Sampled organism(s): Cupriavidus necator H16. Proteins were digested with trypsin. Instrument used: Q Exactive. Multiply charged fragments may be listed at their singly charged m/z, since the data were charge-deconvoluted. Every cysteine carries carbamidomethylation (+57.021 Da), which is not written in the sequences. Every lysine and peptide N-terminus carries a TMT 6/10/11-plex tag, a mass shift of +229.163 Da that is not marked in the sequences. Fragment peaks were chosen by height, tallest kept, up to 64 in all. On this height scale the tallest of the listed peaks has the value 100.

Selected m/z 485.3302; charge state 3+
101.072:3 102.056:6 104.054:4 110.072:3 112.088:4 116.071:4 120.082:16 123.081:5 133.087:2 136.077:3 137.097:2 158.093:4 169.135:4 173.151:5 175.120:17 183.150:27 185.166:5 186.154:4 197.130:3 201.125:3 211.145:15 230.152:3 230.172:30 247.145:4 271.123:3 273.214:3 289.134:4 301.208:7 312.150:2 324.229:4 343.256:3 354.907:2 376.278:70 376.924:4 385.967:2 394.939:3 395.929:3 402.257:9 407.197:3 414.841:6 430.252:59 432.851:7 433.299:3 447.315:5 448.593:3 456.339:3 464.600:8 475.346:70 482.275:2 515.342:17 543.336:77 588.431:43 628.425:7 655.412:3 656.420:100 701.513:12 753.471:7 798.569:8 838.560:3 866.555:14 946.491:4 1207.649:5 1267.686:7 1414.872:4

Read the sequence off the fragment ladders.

The precursor appears at m/z 485.3302 with charge 3+; its neutral mass is 1452.969 Da.

y series (read from the C-terminus; start 19.018, water plus a proton):
y1 376.278: +357.260 = K(+229.16)
y2 475.346: +99.068 = V
y3 588.431: +113.085 = L/I
y4 701.513: +113.082 = L/I
y5 798.569: +97.056 = P
From the final y ion to the full peptide (MH+): 655.41 = a gap that this step does not resolve

b-ion series, N-terminus onward, starting at 1.007 (a proton):
b1 301.208: +300.201 = A with the terminal +229.16
b2 430.252: +129.044 = E
b3 543.336: +113.084 = L/I
b4 656.420: +113.084 = L/I
b5 753.471: +97.051 = P
b6 866.555: +113.084 = L/I
What remains between the final b ion and the whole peptide (MH+, less water)? 569.41 = a gap that this step does not resolve

With a calculated mass of 1452.969 Da, AEILPLLVK is the matched peptide. The mass differences alone cannot distinguish L from I.

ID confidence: 99%
What each peak is: 376.278 [y1], 475.346 [y2], 588.431 [y3], 701.513 [y4], 798.569 [y5], 301.208 [b1], 430.252 [b2], 543.336 [b3], 656.420 [b4], 753.471 [b5], 866.555 [b6], 273.214 [a1], 402.257 [a2], 515.342 [a3], 628.425 [a4], 838.560 [a6], 183.150 [LP-CO internal], 211.145 [LP internal], 324.229 [ILP internal], 102.056 [imm E], 230.172 [cleaved tag]